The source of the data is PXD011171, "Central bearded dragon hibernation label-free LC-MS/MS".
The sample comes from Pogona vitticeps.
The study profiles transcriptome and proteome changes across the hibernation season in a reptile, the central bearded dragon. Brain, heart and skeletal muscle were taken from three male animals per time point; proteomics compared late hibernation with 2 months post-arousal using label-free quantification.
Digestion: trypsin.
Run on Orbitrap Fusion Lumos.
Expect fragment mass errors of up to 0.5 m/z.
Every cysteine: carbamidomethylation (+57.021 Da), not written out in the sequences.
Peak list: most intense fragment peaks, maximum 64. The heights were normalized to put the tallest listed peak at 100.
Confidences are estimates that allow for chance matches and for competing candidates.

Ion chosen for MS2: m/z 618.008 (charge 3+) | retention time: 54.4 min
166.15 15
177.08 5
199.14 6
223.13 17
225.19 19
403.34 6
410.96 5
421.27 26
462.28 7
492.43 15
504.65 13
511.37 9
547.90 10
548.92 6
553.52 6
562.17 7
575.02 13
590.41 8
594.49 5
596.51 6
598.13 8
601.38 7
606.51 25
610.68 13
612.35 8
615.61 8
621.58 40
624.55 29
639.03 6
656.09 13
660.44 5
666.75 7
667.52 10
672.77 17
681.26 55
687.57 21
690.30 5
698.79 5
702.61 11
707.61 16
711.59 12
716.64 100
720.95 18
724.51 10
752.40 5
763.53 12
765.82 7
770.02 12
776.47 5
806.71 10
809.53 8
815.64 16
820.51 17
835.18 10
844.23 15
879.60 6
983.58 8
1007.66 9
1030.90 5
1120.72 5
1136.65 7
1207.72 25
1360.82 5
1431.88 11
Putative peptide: SHSLKPRDLNVLAPTGF
Estimated probability: 99%
Modifications: none | Formula: C83H134N24O24 | Share of listed intensity explained: 46% | Bond coverage: 8 of 16 | Residues the ladder does not order: S1-H2, S3-K5, P6-N10, P14-T15
Peak assignments: 166.15: y1, 223.13: y2, 225.19: b2, 403.34: y4-18, 421.27: y4, 492.43: y5, 553.52: b5, 575.02: b10^2, 615.61: b11-18^2, 624.55: b11^2, 681.26: b12^2, 707.61: b13-18^2, 716.64: b13^2, 806.71: b15-18^2 or b7, 815.64: b15^2, 835.18: b16-18^2, 844.23: b16^2, 1360.82: b12, 1431.88: b13